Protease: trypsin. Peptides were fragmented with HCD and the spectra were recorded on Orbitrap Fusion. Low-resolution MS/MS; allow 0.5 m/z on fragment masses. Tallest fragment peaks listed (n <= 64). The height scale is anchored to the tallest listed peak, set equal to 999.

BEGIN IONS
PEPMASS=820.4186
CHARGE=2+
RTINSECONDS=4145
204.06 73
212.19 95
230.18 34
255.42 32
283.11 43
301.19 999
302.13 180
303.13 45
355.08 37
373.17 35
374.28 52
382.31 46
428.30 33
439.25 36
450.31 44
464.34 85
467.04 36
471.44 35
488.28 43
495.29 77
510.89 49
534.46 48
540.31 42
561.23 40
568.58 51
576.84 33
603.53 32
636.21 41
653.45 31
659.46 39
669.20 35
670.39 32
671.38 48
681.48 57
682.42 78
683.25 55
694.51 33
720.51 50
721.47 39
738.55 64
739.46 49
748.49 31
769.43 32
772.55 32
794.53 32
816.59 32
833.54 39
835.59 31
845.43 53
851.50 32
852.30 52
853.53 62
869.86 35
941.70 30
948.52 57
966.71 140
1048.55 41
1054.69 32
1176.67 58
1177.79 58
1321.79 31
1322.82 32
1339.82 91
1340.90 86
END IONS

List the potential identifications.
IGGGPLGEGLDPLYPGGA
How sure: 99%

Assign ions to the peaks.
- 301.19: y_4
- 966.71: b_11
- 1339.82: b_14
- 1340.90: b_14 M+1
- 464.34: y_5
- 495.29: b_6
- 738.55: b_9
- 1176.67: b_13
- 948.52: b_11-H2O
- 681.48: b_8
- 720.51: b_9-H2O
- 534.46: b_7-H2O
- 382.31: b_5
- 833.54: b_10-H2O
- 851.50: b_10
- 653.45: a_8
- 1321.79: b_14-H2O
- 941.70: y_10-H2O

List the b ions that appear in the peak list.
b5, b6, b8, b9, b10, b11, b13 and b14.

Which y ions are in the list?
y4 and y5.

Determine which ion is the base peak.
That's y_4 at m/z 301.19, in other words the last 4 residues (PGGA), charge 1+.